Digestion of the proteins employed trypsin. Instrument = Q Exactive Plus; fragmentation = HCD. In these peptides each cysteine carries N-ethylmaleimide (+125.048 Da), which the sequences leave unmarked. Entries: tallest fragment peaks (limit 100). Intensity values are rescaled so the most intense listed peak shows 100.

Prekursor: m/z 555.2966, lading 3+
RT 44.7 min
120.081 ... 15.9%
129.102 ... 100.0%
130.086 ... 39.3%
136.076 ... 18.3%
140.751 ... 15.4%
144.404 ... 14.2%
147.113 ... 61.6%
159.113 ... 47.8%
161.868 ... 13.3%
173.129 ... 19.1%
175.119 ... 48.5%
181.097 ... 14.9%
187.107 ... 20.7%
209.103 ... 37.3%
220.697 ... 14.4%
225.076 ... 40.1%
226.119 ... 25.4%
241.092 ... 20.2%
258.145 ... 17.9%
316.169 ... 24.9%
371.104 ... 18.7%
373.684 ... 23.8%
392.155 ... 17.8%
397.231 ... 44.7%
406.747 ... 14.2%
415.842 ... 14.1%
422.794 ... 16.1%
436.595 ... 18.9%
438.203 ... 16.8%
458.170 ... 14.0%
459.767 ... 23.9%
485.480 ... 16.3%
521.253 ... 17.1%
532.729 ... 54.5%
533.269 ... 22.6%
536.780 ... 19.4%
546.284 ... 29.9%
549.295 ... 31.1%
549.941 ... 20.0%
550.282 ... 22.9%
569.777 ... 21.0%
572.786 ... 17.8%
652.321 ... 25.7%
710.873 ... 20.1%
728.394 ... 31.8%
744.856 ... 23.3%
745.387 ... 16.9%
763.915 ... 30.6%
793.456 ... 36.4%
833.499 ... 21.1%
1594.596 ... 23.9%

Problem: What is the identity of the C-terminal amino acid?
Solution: Lysine, symbol K.

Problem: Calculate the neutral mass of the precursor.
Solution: Subtract 1.00728 from the m/z and multiply the result by 3: 1662.868 Da.

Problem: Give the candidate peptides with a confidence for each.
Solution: HATHAIDETKQALTK (0.99)

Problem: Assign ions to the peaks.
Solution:
- 129.10: y_1-H2O
- 130.09: y_1-NH3
- 147.11: y_1
- 209.10: b_2
- 316.17: b_6^2+
- 373.68: b_7^2+
- 438.20: b_8^2+
- 459.77: y_8^2+
- 549.30: p-H2O^3+
- 652.32: b_12^2+
- 728.39: y_13^2+
- 763.92: y_14^2+

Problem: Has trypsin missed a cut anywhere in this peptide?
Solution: The sequence shows 1: after K10.

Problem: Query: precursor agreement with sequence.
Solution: Compared with the calculated m/z (555.2969), the error amounts to -0.6 ppm.

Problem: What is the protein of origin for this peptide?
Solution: Ankyrin repeat and KH domain-containing protein mask (mask, Q9VCA8), residues 520 to 534 (other genes whose proteins hold it: 1).

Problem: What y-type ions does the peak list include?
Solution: y1, y8, y13 and y14.